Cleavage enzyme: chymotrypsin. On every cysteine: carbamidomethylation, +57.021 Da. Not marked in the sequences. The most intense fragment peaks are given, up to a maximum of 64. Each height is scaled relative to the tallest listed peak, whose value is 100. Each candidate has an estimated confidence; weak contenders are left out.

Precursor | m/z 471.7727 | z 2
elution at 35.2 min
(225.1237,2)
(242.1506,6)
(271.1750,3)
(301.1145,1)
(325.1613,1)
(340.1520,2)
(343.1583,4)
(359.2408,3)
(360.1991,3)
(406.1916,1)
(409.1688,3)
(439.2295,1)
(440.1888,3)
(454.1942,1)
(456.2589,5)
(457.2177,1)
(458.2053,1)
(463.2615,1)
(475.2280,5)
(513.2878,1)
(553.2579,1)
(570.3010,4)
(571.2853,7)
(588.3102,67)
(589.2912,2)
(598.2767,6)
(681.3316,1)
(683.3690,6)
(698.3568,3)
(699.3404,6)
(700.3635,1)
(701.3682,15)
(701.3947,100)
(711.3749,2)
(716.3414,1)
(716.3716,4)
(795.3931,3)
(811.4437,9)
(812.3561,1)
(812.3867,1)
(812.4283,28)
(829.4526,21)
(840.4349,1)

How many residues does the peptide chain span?
Length: 8 residues.

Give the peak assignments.
b2-NH3 225.1237; b2 242.1506; y2-NH3 271.1750; int DNA 301.1145; y3 359.2408; y4-NH3 456.2589; int DNAR 457.2177; prec-NH3++ 463.2615; y5-H2O 570.3010; y5-NH3 571.2853; y5 588.3102; y6 701.3947; b7 811.4437; y7-NH3 812.4283; y7 829.4526

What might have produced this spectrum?
- LQIDNARL (confidence 0.99)

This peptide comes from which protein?
Keratin, type I cytoskeletal 14 (KRT14, P02533, Homo sapiens), residues 188 to 195; the same sequence is also encoded elsewhere (other genes: 3).